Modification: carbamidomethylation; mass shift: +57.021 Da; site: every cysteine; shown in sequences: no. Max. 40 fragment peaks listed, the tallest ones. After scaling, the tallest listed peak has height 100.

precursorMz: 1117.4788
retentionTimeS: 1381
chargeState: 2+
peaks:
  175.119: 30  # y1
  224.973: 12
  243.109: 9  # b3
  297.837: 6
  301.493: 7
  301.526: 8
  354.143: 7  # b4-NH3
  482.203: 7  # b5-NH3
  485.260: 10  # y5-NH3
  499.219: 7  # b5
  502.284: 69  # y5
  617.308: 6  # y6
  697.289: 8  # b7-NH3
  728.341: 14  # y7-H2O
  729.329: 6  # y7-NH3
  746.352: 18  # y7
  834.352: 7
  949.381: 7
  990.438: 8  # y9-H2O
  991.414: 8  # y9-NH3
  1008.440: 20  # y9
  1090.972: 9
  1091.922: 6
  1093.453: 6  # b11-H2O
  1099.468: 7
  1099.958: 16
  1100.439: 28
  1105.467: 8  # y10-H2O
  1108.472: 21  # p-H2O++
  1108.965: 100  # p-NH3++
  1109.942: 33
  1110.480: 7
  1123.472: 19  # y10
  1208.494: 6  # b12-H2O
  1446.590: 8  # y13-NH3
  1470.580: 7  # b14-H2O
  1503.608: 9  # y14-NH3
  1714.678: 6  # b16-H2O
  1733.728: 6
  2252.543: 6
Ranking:
1. QGGQQNTGPQDDFDEDGGGRR, probability 90%
Modifications: none
Formula: C87H132N32O38
Calculated monoisotopic mass: 2232.9380 Da
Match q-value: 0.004
Order taken from the database: Q1-G3, N6-D11, F13-D14, G17-R20

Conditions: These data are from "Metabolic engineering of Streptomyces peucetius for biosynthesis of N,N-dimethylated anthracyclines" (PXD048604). organism=Streptomyces peucetius subsp. caesius. Peptides were produced with trypsin as the protease. Acquired on Q Exactive HF with HCD.